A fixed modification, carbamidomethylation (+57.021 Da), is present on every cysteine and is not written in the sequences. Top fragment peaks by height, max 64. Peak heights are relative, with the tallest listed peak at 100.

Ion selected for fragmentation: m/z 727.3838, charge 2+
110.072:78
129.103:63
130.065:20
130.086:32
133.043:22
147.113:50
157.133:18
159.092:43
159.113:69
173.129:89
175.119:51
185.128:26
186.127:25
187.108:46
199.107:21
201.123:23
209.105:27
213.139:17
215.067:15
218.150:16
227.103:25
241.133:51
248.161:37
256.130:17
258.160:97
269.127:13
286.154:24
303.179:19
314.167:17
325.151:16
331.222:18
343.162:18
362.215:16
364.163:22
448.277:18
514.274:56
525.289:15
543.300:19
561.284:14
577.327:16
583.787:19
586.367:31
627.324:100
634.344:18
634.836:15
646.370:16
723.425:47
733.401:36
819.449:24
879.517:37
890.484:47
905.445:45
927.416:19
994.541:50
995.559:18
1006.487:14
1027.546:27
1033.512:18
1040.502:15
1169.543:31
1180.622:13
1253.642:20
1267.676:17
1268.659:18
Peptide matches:
1. SLPEHAEIESLTK | 99%
Formula: C63H104N16O23
Monoisotopic mass: 1452.7460 Da
Share of listed intensity explained: 35%
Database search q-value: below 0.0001
Fragment matches: Imm-H 110.072; y1-H2O 129.103; y1-NH3 130.086; y1 147.113; a2 173.129; b2 201.123; y2 248.161; PEH internal 364.163; y4 448.277; y9++ 514.274; y11++ 627.324; y7 819.449; y8 890.484; b9 1006.487; y9 1027.546; y11 1253.642

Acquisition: Sampled organism(s): Streptomyces peucetius subsp. caesius. The industrial Streptomyces peucetius strain G001 was engineered with aclarubicin and rhodomycin pathway genes and a dnrS deletion to produce N,N-dimethylated anthracyclines. Label-free quantitative proteomics of the engineered strain MAG304, grown in E1 medium and harvested after 2, 3 or 4 days, was used to check whether the P450 DoxA is abundant enough. The peptides come from proteins digested with trypsin. MS/MS on Q Exactive HF, fragmentation by HCD.